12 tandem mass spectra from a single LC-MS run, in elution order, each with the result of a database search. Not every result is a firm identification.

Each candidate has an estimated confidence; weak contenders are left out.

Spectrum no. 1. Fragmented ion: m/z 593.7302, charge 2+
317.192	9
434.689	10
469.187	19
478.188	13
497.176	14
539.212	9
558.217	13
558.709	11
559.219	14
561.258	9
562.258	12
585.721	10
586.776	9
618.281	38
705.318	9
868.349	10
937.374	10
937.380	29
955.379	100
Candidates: {"AC[+57.0215]SM[+31.9898]SGEDAAR": "strong"}
Calculated monoisotopic mass: 1185.4390 Da
Cleavages seen: 7 of 10
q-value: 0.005
Assigned peaks: [(317.192, "y3"), (469.187, "y9-H2O++"), (478.188, "y9++"), (558.217, "y10++"), (561.258, "y5"), (618.281, "y6"), (705.318, "y7"), (868.349, "y8"), (937.374, "y9-H2O"), (955.379, "y9")]

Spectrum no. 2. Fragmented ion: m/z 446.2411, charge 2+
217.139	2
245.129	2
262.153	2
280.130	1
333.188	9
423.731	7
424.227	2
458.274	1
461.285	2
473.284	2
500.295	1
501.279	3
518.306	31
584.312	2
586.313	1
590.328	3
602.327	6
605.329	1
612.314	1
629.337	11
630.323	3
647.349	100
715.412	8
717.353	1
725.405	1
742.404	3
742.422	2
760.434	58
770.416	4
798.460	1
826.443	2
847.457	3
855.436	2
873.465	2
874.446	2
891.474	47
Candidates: {"MLEK[+57.0215]ASR": "moderate"}
Assigned peaks: [(217.139, "a2"), (245.129, "b2"), (262.153, "y2"), (333.188, "y3"), (500.295, "y4-H2O"), (501.279, "y4-NH3"), (518.306, "y4"), (612.314, "b5-H2O"), (629.337, "y5-H2O"), (630.323, "b5"), (647.349, "y5"), (717.353, "b6"), (742.422, "y6-H2O"), (760.434, "y6"), (891.474, "prec")]

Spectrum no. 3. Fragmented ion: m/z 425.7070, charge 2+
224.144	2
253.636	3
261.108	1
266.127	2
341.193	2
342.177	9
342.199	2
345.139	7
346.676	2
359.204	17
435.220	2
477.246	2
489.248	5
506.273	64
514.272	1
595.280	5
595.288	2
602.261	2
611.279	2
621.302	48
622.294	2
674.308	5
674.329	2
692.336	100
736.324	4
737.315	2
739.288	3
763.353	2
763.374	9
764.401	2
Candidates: {"SAADFPSR": "very strong"}
Calculated monoisotopic mass: 849.3981 Da
Cleavages seen: 5 of 7
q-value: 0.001
Assigned peaks: [(253.636, "y4++"), (341.193, "y3-H2O"), (342.177, "y3-NH3"), (345.139, "b4"), (346.676, "y6++"), (359.204, "y3"), (489.248, "y4-NH3"), (506.273, "y4"), (621.302, "y5"), (674.329, "y6-H2O"), (692.336, "y6"), (763.374, "y7")]

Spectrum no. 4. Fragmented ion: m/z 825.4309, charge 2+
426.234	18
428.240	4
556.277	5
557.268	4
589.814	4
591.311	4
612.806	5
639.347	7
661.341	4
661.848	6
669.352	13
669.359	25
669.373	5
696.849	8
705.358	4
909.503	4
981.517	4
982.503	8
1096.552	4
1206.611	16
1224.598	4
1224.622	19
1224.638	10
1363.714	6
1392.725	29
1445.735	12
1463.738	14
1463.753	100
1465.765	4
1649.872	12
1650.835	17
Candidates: {"KAEAPATPAASTQPAAPA": "strong"}
Calculated monoisotopic mass: 1648.8420 Da
Cleavages seen: 6 of 17
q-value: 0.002
Assigned peaks: [(426.234, "y5"), (556.277, "int. PAASTQ"), (612.806, "b13++"), (661.341, "b14++"), (669.359, "b7"), (696.849, "b15++"), (981.517, "y11"), (1096.552, "b12"), (1206.611, "b13-H2O"), (1224.622, "b13"), (1392.725, "b15"), (1445.735, "b16-H2O"), (1463.753, "b16")]

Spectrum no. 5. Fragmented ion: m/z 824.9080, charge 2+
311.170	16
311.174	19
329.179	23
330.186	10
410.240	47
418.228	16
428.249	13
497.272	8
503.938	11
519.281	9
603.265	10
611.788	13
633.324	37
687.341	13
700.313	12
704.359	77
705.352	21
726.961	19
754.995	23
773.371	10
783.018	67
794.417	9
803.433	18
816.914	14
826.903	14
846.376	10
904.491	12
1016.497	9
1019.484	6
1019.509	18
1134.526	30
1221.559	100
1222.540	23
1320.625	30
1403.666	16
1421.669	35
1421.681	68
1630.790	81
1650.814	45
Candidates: {"NITVSDDTVANTVD[+57.0215]K": "weak", "NITVSDDTVANTVDK[+57.0215]": "very weak"}
The fragments leave the site open.
Assigned peaks (first sequence): [(311.170, "b3-H2O"), (329.179, "b3"), (410.240, "b4-H2O"), (418.228, "y3"), (428.249, "b4"), (497.272, "b5-H2O"), (519.281, "y4"), (633.324, "y5"), (687.341, "y6-NH3"), (704.359, "y6"), (803.433, "y7"), (846.376, "b8"), (904.491, "y8"), (1016.497, "b10"), (1019.509, "y9"), (1134.526, "y10"), (1221.559, "y11"), (1320.625, "y12"), (1403.666, "y13-H2O"), (1421.681, "y13")]

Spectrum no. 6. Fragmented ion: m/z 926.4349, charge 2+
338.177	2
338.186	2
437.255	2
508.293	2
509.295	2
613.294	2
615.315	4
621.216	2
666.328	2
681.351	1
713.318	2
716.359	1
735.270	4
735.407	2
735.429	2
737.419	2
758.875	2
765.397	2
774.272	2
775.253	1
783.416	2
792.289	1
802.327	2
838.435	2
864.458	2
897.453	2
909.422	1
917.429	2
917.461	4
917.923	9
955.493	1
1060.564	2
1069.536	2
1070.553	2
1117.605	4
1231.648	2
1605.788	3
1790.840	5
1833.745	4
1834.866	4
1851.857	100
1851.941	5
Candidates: {"MDSTGENGPVENLAVYR": "very strong"}
Calculated monoisotopic mass: 1850.8469 Da
Cleavages seen: 9 of 16
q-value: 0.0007
Assigned peaks: [(338.186, "y2"), (437.255, "y3"), (508.293, "y4"), (621.216, "b6"), (735.270, "b7"), (735.407, "y6"), (774.272, "b8-H2O"), (775.253, "b8-NH3"), (792.289, "b8"), (864.458, "y7"), (917.429, "prec-H2O++"), (917.923, "prec-NH3++"), (1060.564, "y9"), (1117.605, "y10"), (1231.648, "y11"), (1605.788, "y15"), (1851.857, "prec")]

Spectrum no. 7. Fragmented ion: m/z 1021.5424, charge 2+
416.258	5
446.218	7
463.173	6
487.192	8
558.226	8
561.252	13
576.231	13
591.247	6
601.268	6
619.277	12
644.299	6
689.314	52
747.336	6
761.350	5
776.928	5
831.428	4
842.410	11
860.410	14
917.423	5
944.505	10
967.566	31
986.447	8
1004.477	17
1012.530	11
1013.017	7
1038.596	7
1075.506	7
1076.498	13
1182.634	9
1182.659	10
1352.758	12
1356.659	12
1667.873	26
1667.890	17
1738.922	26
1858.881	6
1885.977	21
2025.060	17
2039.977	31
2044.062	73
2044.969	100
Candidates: {"GVFAN[+0.9840]EAGLGSAPNVAAVAAVR": "very strong"}
Calculated monoisotopic mass: 2041.0593 Da
Cleavages seen: 12 of 21
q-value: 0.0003
Assigned peaks: [(416.258, "y4"), (601.268, "b6-H2O"), (619.277, "b6"), (747.336, "b8"), (776.928, "y17++"), (842.410, "b9-H2O"), (860.410, "b9"), (917.423, "b10"), (967.566, "y10"), (986.447, "b11-H2O"), (1004.477, "b11"), (1012.530, "prec-H2O++"), (1013.017, "prec-NH3++"), (1038.596, "y11"), (1075.506, "b12"), (1182.659, "y13"), (1352.758, "y15"), (1667.873, "y18"), (1738.922, "y19"), (1885.977, "y20")]

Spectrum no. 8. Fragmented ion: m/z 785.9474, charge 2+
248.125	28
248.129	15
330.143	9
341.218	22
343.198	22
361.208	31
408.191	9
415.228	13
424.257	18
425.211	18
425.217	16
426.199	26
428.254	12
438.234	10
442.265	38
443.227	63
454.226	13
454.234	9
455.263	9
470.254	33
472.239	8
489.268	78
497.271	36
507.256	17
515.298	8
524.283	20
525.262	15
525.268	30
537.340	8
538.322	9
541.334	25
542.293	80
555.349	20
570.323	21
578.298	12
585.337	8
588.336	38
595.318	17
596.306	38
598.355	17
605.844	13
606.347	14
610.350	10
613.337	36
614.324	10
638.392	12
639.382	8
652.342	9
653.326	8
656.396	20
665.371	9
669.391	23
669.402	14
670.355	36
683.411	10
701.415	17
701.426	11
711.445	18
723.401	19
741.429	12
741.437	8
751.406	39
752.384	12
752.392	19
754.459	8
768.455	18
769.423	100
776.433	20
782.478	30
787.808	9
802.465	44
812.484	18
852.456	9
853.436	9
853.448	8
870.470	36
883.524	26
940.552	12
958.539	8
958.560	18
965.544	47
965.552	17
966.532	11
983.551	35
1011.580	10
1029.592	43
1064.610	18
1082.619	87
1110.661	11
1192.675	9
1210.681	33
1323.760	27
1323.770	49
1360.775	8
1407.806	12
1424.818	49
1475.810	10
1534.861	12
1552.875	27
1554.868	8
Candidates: {"SAGNLVAGVTIVQLTQ": "very strong"}
Calculated monoisotopic mass: 1569.8726 Da
Cleavages seen: 12 of 15
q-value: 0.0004
Assigned peaks: [(248.125, "y2"), (330.143, "b4"), (341.218, "int. IVQ"), (343.198, "y3-H2O"), (361.208, "y3"), (415.228, "a5"), (425.217, "b5-H2O"), (426.199, "b5-NH3"), (442.265, "int. TIVQ"), (443.227, "b5"), (472.239, "y4-NH3"), (489.268, "y4"), (524.283, "b6-H2O"), (525.268, "b6-NH3"), (542.293, "b6"), (570.323, "y5-H2O"), (585.337, "a7"), (588.336, "y5"), (595.318, "b7-H2O"), (596.306, "b7-NH3"), (613.337, "b7"), (652.342, "b8-H2O"), (653.326, "b8-NH3"), (670.355, "b8"), (683.411, "y6-H2O"), (701.415, "y6"), (741.429, "a9"), (751.406, "b9-H2O"), (752.392, "b9-NH3"), (769.423, "b9"), (802.465, "y7"), (852.456, "b10-H2O"), (853.436, "b10-NH3"), (870.470, "b10"), (883.524, "y8-H2O"), (940.552, "y9-H2O"), (958.560, "y9"), (965.544, "b11-H2O"), (966.532, "b11-NH3"), (983.551, "b11"), (1011.580, "y10-H2O"), (1029.592, "y10"), (1064.610, "b12-H2O"), (1082.619, "b12"), (1110.661, "y11-H2O"), (1192.675, "b13-H2O"), (1210.681, "b13"), (1323.760, "b14"), (1407.806, "b15-NH3"), (1424.818, "b15")]

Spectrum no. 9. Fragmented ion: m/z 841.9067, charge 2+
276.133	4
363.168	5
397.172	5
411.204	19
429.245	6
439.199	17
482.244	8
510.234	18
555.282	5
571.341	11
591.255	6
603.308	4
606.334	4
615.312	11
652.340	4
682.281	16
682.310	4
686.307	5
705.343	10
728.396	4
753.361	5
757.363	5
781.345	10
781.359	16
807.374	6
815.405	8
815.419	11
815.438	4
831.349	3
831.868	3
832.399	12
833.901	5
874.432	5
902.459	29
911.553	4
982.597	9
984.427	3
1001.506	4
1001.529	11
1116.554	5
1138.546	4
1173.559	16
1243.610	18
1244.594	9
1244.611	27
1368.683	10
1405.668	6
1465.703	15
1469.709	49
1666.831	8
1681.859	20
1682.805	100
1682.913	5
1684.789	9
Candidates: not identified

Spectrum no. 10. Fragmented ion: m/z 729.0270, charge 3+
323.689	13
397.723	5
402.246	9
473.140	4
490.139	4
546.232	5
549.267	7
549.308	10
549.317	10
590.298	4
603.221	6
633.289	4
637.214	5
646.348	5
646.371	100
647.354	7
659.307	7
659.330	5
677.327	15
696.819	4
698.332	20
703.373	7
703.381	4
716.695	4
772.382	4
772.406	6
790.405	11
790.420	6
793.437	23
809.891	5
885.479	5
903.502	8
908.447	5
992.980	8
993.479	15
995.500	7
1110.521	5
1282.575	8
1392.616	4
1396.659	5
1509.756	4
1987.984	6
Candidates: {"SIGAGYQILN[+0.9840]GDSDFPFLNR": "strong"}
Calculated monoisotopic mass: 2184.0487 Da
Cleavages seen: 11 of 19
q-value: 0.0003
Assigned peaks: [(323.689, "y5++"), (402.246, "y3"), (549.267, "b6"), (549.317, "y4"), (646.371, "y5"), (659.307, "b7-H2O"), (677.327, "b7"), (698.332, "y12++"), (772.406, "b8-H2O"), (790.405, "b8"), (793.437, "y6"), (809.891, "y14-H2O++"), (885.479, "b9-H2O"), (903.502, "b9"), (992.980, "y18++"), (993.479, "y18++ iso1"), (995.500, "y8"), (1110.521, "y9"), (1282.575, "y11"), (1392.616, "b14")]

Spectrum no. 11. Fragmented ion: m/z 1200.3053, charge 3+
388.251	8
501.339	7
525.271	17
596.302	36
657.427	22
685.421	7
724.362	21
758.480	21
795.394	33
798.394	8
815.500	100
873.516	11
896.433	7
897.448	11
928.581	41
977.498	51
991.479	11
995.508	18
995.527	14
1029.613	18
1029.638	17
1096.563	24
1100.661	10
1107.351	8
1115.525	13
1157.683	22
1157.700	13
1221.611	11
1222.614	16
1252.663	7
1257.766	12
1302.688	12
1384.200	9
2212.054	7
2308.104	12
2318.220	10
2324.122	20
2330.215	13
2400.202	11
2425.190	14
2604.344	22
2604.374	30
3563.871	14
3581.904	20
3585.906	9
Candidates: {"ADPQLAQATVTWNQNTNQFTLVGATIGTGVLAVAK": "very strong"}
Calculated monoisotopic mass: 3597.8791 Da
Cleavages seen: 18 of 34
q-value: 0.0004
Assigned peaks: [(388.251, "y4"), (501.339, "y5"), (525.271, "b5"), (596.302, "b6"), (657.427, "y7"), (685.421, "y15++"), (724.362, "b7"), (758.480, "y8"), (795.394, "b8"), (815.500, "y9"), (873.516, "y18++"), (896.433, "b9"), (928.581, "y10"), (977.498, "b10-H2O"), (995.508, "b10"), (1029.638, "y11"), (1096.563, "b11"), (1100.661, "y12"), (1157.683, "y13"), (1302.688, "y25++"), (2212.054, "b20-H2O"), (2425.190, "b22-NH3"), (2604.374, "y25")]

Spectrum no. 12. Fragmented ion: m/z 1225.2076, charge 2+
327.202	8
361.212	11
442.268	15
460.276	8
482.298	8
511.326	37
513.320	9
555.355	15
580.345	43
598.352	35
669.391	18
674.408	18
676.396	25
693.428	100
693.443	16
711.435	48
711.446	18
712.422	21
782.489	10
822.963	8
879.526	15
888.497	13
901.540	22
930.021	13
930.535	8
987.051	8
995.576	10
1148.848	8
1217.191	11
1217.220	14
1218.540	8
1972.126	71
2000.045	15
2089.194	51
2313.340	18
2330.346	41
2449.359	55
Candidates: {"IVNAISLPAQSAGNLVAGVTIVQLT": "strong"}
Calculated monoisotopic mass: 2448.3952 Da
Cleavages seen: 10 of 24
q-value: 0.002
Assigned peaks: [(327.202, "b3"), (361.212, "y3"), (442.268, "y4-H2O"), (460.276, "y4"), (511.326, "b5"), (555.355, "y5-H2O"), (580.345, "b6-H2O"), (598.352, "b6"), (674.408, "y6"), (693.428, "b7-H2O"), (711.435, "b7"), (879.526, "b9"), (901.540, "y9"), (1972.126, "b21-H2O"), (2089.194, "b22"), (2313.340, "b24-NH3"), (2330.346, "b24")]

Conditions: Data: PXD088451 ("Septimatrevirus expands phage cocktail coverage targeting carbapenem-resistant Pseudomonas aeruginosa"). The proteins had been digested by trypsin. Measurements were performed with timsTOF HT as the instrument.